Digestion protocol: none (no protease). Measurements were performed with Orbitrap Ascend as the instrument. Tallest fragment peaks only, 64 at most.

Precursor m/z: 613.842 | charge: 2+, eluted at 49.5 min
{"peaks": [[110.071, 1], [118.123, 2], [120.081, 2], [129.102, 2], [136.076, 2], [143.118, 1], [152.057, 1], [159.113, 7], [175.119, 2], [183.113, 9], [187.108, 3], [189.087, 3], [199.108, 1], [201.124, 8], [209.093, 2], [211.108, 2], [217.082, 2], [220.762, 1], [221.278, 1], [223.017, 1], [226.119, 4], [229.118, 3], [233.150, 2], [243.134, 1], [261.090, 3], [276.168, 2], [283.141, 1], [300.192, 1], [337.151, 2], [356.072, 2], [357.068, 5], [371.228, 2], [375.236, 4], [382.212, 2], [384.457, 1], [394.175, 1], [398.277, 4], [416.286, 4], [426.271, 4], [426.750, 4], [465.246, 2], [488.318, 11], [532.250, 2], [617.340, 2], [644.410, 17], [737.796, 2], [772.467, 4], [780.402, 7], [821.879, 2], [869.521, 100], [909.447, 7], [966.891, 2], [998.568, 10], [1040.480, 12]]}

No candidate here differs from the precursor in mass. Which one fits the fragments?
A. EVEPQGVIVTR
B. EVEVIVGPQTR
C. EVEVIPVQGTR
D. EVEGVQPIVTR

Option: A; peptide: EVEPQGVIVTR. Matched fragment ions of the b and y series: 9 for A, 5 for B, 5 for C and 7 for D.

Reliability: 99%
Fragment annotation:
m/z 175.119: y1 +R
m/z 276.168: y2 +T
m/z 375.236: y3 +V
m/z 488.318: y4 +I
m/z 644.410: y6 +GV
m/z 772.467: y7 +Q
m/z 869.521: y8 +P
m/z 998.568: y9 +E
m/z 229.118: b2 +EV
m/z 426.750: y8-NH3++
m/z 211.108: b2-H2O
m/z 201.124: a2
m/z 226.119: int. PQ
m/z 283.141: int. PQG
m/z 382.212: int. PQGV